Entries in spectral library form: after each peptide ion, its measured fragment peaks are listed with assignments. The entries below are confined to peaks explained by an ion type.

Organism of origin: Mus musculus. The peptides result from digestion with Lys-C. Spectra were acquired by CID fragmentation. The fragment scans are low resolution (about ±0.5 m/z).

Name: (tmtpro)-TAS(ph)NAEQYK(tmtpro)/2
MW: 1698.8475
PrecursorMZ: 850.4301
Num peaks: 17
406.31 14 b1
451.25 30 y1
477.28 14 b2
546.20 21 b3-H3PO4
614.36 19 y2
731.29 10 b5-H3PO4
742.42 26 y3
841.49 100 precursor-H2O++
860.43 27 b6-H3PO4
871.39 23 y4
872.50 11 y4 13C
942.61 19 y5
988.43 14 b7-H3PO4
1056.47 19 y6
1125.45 18 y7-H3PO4
1151.67 13 b8-H3PO4
1196.46 15 y8-H3PO4
Probability: 99%

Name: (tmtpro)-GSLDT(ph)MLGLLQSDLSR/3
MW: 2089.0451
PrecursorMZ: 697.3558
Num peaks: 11
577.26 62 y5
578.45 12 y5 13C
580.43 76 b8++
636.86 100 b9++
677.43 30 b4
687.35 27 y6-H2O
705.43 39 y6
818.34 12 y7
914.99 15 b14++
931.42 14 y8
988.60 16 y9
Probability: 90%
Also possible: (tmtpro)-GS(ph)LDTMLGLLQSDLSR, probability 5%